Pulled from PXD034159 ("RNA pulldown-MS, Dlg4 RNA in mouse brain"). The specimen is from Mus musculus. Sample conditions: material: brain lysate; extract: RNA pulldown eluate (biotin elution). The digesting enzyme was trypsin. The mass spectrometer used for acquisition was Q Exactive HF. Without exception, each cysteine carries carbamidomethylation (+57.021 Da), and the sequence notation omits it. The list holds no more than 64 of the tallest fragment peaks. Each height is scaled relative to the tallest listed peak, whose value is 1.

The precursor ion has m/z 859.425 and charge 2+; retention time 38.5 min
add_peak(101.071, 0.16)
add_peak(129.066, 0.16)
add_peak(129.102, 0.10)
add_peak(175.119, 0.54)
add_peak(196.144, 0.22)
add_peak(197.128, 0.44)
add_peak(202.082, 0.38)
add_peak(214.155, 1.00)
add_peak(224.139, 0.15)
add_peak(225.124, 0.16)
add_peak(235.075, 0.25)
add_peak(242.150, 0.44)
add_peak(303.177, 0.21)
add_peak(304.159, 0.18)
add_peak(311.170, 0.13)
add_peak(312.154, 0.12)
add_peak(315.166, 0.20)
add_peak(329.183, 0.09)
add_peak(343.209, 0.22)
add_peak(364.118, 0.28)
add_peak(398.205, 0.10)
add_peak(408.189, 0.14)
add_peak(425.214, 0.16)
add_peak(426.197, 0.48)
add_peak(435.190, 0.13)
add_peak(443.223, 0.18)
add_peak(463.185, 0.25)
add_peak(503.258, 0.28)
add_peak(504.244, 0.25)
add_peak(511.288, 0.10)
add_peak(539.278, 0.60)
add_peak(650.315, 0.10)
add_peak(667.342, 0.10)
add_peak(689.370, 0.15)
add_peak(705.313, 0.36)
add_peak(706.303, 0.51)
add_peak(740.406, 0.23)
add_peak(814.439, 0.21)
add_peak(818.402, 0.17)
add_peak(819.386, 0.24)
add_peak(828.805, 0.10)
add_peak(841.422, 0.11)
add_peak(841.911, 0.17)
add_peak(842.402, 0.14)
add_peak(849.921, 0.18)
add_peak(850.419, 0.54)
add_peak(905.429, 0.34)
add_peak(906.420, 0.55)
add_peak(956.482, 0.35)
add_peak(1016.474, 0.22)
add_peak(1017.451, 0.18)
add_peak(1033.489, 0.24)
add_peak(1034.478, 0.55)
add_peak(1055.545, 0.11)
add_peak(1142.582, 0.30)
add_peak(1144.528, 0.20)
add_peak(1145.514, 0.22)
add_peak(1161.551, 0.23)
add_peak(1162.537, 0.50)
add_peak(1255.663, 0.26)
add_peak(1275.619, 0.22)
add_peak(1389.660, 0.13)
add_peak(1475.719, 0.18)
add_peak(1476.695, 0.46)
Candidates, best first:
#1 SM(+15.99)EVLSVTDGGSPVPAR (confidence 99%)
Molecular formula: C71H120N20O27S
Calculated mass: 1716.8353 Da
Cleavages seen: 9 of 16
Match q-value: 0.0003
Protein's organism: Mus musculus
Measured neutral mass: 1716.835 Da
Residues the ladder does not order: S1-M2, T8-D9, G10-V14, P15-A16
Matched peaks:
add_peak(101.071, 0.16) ?
add_peak(129.066, 0.16) ?
add_peak(129.102, 0.10) ?
add_peak(175.119, 0.54) y1
add_peak(196.144, 0.22) ?
add_peak(197.128, 0.44) ?
add_peak(202.082, 0.38) GGS internal
add_peak(214.155, 1.00) ?
add_peak(224.139, 0.15) ?
add_peak(225.124, 0.16) ?
add_peak(235.075, 0.25) b2
add_peak(242.150, 0.44) ?
add_peak(303.177, 0.21) ?
add_peak(304.159, 0.18) ?
add_peak(311.170, 0.13) ?
add_peak(312.154, 0.12) ?
add_peak(315.166, 0.20) ?
add_peak(329.183, 0.09) ?
add_peak(343.209, 0.22) y3
add_peak(364.118, 0.28) b3
add_peak(398.205, 0.10) ?
add_peak(408.189, 0.14) ?
add_peak(425.214, 0.16) ?
add_peak(426.197, 0.48) ?
add_peak(435.190, 0.13) a4
add_peak(443.223, 0.18) ?
add_peak(463.185, 0.25) b4
add_peak(503.258, 0.28) ?
add_peak(504.244, 0.25) ?
add_peak(511.288, 0.10) ?
add_peak(539.278, 0.60) ?
add_peak(650.315, 0.10) ?
add_peak(667.342, 0.10) ?
add_peak(689.370, 0.15) ?
add_peak(705.313, 0.36) ?
add_peak(706.303, 0.51) ?
add_peak(740.406, 0.23) y8
add_peak(814.439, 0.21) ?
add_peak(818.402, 0.17) ?
add_peak(819.386, 0.24) ?
add_peak(828.805, 0.10) ?
add_peak(841.422, 0.11) ?
add_peak(841.911, 0.17) ?
add_peak(842.402, 0.14) ?
add_peak(849.921, 0.18) ?
add_peak(850.419, 0.54) precursor-H2O^2
add_peak(905.429, 0.34) ?
add_peak(906.420, 0.55) ?
add_peak(956.482, 0.35) y10
add_peak(1016.474, 0.22) ?
add_peak(1017.451, 0.18) b10-H2O
add_peak(1033.489, 0.24) ?
add_peak(1034.478, 0.55) ?
add_peak(1055.545, 0.11) y11
add_peak(1142.582, 0.30) y12
add_peak(1144.528, 0.20) ?
add_peak(1145.514, 0.22) ?
add_peak(1161.551, 0.23) ?
add_peak(1162.537, 0.50) ?
add_peak(1255.663, 0.26) y13
add_peak(1275.619, 0.22) ?
add_peak(1389.660, 0.13) ?
add_peak(1475.719, 0.18) ?
add_peak(1476.695, 0.46) ?
Probably co-isolated: QISNLQQSISDAEQR (2+, m/z 858.93): b2 (242.150), y2 (303.177), b3 (329.183), b4 (443.223), y4 (503.258), y6 (705.313), y7 (818.402), y8 (905.429), y9 (1033.489), y10 (1161.551), y13 (1475.719)